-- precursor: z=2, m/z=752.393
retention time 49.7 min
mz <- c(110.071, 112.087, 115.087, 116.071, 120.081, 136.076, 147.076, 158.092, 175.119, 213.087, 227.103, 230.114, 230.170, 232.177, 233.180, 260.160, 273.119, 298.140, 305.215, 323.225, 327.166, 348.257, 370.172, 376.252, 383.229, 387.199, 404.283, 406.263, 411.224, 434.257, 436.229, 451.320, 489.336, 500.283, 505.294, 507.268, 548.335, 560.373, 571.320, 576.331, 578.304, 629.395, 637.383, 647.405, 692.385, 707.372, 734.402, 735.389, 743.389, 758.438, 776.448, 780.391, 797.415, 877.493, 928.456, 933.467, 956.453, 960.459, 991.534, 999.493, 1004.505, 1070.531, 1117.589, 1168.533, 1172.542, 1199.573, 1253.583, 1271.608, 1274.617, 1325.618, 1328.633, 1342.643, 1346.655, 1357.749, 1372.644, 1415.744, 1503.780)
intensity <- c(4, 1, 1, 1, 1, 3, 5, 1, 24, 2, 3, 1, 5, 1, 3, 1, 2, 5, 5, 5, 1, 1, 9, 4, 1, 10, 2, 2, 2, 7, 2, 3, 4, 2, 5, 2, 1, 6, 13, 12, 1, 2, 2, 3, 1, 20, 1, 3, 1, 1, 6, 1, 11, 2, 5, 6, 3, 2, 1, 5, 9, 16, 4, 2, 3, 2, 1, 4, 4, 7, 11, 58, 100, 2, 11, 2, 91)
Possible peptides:
1. [TMTpro]-EAAMPEAIPDR, near certain, 99%
Modified residues: a TMTpro tag on the N-terminus
Chemical formula: C58[13C]7H107N15[15N]2O21S
Intensity explained: 47%
Backbone bonds with an ion: 8 of 10
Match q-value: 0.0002
Precursor neutral mass: 1502.771 Da
Order not fixed by the main ion series: P5-E6, P9-D10
Fragment assignments: imm(R-17) at 112.087, y1-17 at 158.092, y1 at 175.119, y2-17 at 273.119, internal PEA at 298.140, tag ion at 305.215, y3-17 at 370.172, y3 at 387.199, a1 at 406.263, internal PEAI at 411.224, b1 at 434.257, y4 at 500.283, b2 at 505.294, a3 at 548.335, y5 at 571.320, b3 at 576.331, b4 at 707.372, prec-18^2 at 743.389, y7-17 at 780.391, y7 at 797.415, y8 at 928.456, b6 at 933.467, y9 at 999.493, b7 at 1004.505, y10 at 1070.531, b8 at 1117.589, prec at 1503.780

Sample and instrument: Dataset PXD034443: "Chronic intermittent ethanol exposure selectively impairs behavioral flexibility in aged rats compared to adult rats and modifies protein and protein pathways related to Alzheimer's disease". Derived from Rattus norvegicus. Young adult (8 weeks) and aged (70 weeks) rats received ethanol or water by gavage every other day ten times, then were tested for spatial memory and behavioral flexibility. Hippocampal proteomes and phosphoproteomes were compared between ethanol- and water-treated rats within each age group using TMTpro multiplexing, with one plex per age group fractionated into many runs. Sample conditions: material: hippocampus; time: aged (70 weeks old at start); tmt mix: ethanol gavage and water gavage rats; fraction: 9. Peptides were generated by digestion with trypsin. Which instrument? Q Exactive HF.